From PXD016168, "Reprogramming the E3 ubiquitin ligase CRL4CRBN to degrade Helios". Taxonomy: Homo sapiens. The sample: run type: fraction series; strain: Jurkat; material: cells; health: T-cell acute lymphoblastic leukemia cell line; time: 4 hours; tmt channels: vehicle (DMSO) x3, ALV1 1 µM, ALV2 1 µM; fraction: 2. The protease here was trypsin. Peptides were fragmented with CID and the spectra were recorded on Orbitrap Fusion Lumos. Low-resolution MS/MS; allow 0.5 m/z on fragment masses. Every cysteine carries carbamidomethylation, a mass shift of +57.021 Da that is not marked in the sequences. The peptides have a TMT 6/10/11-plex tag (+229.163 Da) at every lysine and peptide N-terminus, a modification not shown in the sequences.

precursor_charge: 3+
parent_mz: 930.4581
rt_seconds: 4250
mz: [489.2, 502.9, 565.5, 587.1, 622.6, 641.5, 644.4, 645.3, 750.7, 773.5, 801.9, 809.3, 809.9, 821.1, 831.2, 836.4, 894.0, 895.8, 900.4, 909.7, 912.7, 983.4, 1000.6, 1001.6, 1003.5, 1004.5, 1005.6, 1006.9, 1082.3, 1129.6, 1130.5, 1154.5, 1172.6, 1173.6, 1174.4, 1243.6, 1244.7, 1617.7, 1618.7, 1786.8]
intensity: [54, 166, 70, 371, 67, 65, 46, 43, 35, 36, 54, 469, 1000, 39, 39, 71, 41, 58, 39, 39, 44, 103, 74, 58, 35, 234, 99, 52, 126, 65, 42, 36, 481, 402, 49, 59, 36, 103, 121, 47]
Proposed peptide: STAPETAIECT[Formyl]QAPAPASEDEK (40%)
Observed mass: 2788.352 Da
Annotated peaks:
836.4,y5
1004.5,y7
502.9,y7^2
1172.6,y9
587.1,y9^2
1243.6,y10
622.6,y10^2
750.7,y12^2
831.2,y13^2
489.2,b3
1000.6,b8
1129.6,b9
1617.7,b13
809.3,b13^2
1001.6,b8 iso1
1005.6,y7 iso1
1130.5,b9 iso1
1173.6,y9 iso1
1244.7,y10 iso1
1618.7,b13 iso1